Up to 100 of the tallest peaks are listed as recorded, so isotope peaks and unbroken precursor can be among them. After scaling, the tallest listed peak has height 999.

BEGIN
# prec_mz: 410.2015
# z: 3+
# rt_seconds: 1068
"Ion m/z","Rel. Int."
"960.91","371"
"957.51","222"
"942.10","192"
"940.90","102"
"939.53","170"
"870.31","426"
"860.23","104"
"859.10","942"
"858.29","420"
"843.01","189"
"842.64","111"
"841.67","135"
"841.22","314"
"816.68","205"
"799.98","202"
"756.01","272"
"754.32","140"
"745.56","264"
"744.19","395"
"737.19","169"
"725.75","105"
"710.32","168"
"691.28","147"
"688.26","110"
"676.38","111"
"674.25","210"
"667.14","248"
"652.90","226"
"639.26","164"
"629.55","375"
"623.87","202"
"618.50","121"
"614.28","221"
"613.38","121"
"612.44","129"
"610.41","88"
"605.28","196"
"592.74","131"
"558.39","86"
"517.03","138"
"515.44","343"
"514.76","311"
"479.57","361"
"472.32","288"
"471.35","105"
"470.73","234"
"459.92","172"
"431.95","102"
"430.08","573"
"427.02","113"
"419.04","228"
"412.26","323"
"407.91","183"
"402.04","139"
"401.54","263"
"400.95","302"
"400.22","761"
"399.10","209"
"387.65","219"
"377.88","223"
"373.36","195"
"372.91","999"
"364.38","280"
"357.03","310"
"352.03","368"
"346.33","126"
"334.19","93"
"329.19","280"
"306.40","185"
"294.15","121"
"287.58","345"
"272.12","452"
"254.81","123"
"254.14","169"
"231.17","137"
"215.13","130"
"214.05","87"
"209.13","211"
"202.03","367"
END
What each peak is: y3+ +KPR at 400.22, y4+ +D at 515.44, y6+ +DN at 744.19, y6++ at 372.91, y7+ +N at 858.29, y7++ at 430.08, y2-H2O+ or b3-H2O+ at 254.14, y2+ or b3+ at 272.12, y8++ or b9++ at 479.57, y8+ or b9+ at 957.51
Proposed sequence: SSPVNDNDKPR
Certainty: 0.99
Elemental formula: C49H81N17O20; Monoisotopic mass: 1227.5844 Da; Error: -1.4 ppm; Explained intensity: 25%; Bond coverage: 4 of 10; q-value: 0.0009; Measured neutral mass: 1227.583 Da; Order not fixed by the main ion series: S1-V4, D6-N7, K9-R11

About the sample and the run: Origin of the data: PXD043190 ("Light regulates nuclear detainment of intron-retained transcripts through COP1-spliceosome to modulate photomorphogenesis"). Taxonomy: Arabidopsis thaliana. Recorded for this sample: genotype: DCS5 overexpression (YFP tag); treatment: immunoprecipitation bait DCS5 (YFP tag). Peptides were produced with trypsin as the protease. The instrument in this experiment was Orbitrap Fusion; ions were fragmented by HCD. Fragment masses are of low resolution, good to about 0.5 m/z.